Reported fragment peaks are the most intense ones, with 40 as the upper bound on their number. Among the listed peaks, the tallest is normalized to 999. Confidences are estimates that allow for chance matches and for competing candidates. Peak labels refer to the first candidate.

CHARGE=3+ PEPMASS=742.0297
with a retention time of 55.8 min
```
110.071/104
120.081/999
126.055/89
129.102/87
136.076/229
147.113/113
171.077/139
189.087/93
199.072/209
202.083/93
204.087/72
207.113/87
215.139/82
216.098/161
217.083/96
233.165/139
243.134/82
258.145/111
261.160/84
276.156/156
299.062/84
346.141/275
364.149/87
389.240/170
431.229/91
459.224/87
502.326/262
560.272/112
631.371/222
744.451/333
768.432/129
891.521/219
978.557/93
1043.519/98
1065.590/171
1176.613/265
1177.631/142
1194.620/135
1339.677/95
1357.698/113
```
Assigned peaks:
| m/z | ion |
|---|---|
| 147.113 | y1 |
| 276.156 | y2 |
| 389.240 | y3 |
| 502.326 | y4 |
| 631.371 | y5 |
| 744.451 | y6 |
| 891.521 | y7 |
| 978.557 | y8 |
| 1065.590 | y9 |
| 1194.620 | y10 |
| 1357.698 | y11 |
| 217.083 | b2 |
| 364.149 | b3 |
| 129.102 | y1-H2O |
| 258.145 | y2-H2O |
| 1176.613 | y10-H2O |
| 1339.677 | y11-H2O |
| 199.072 | b2-H2O |
| 346.141 | b3-H2O |
| 459.224 | b4-H2O |
| 560.272 | b5-H2O |
| 189.087 | a2 |
| 202.083 | NS internal |
| 215.139 | LT internal |
| 216.098 | TN internal |
| 233.165 | FL-CO internal |
| 243.134 | LE internal |
| 261.160 | FL internal |
| 120.081 | immonium F |
| 136.076 | immonium Y |
Possible identities:
1. ESFLTNSSYESSFLELLEK picked at isotope +1 - 90%
PTMs: none | Theoretical neutral mass: 2222.0631 Da | Backbone bonds with an ion: 13 of 18 | Protein: Surfactant-associated protein 2 (SFTA2, Q6UW10) | Position in protein: 32-50 | Stretches of unproven order: E1-S2, L4-S8

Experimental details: The sample comes from Homo sapiens. Proteins were digested with trypsin. MS/MS fragmentation: HCD.